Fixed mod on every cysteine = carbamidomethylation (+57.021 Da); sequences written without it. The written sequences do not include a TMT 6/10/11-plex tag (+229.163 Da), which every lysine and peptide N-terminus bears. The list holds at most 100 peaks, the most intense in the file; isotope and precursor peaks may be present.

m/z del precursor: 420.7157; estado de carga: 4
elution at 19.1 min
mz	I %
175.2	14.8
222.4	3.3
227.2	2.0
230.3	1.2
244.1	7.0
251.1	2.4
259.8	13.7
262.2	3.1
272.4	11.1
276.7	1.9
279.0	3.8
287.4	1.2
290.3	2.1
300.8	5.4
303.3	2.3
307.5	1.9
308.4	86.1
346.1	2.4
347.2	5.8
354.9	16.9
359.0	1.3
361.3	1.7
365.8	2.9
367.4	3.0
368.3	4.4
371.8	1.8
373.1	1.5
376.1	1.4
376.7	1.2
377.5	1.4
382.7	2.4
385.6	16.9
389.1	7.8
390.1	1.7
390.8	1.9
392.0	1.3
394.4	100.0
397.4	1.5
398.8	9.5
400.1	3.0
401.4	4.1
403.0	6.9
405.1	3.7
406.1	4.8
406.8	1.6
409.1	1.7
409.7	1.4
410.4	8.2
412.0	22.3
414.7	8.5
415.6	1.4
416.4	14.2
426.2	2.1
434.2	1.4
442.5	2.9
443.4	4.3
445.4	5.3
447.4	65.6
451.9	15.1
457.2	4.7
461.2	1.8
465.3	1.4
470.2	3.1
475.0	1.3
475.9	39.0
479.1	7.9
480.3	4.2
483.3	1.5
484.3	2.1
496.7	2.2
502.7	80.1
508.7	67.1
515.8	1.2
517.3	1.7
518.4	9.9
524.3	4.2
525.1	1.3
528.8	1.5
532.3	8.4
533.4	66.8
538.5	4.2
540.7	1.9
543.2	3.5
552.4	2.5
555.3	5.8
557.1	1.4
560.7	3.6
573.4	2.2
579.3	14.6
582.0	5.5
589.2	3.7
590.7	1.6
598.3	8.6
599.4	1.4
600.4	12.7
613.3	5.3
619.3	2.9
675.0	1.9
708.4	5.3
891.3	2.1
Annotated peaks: y1 at 175.2; y2 at 290.3; y3 at 347.2; y7^2+ at 365.8; y9^2+ at 451.9; y10^2+ at 533.4; y12^2+ at 619.3; b2 at 443.4; b4^2+ at 308.4; b6^2+ at 447.4; b7^2+ at 475.9; b8^2+ at 532.3; b13^3+ at 502.7; y6-NH3 at 600.4; b4-NH3 at 598.3; y8-H2O^2+ or y8-NH3^2+ at 385.6; y8^2+ or y11^3+ at 394.4; p-H2O^4+ at 416.4; b4-NH3 13C at 599.4
Candidate peptides:
* GRGDYDGIGGRGDR: very high
Mods: only the fixed ones
Calculated mass: 1678.8338 Da
Precursor mass error: -0.1 ppm
Intensity explained: 59%
Bonds covered: 9 of 13
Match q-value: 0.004
Precursor neutral mass: 1678.834 Da
Residues whose order the peaks leave open: G1-R2, G3-D4, G9-R11

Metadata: The biological source of the sample is Mus musculus. Proteolytic enzyme: trypsin. Tandem mass spectra were obtained by CID. Expect fragment mass errors of up to 0.5 m/z.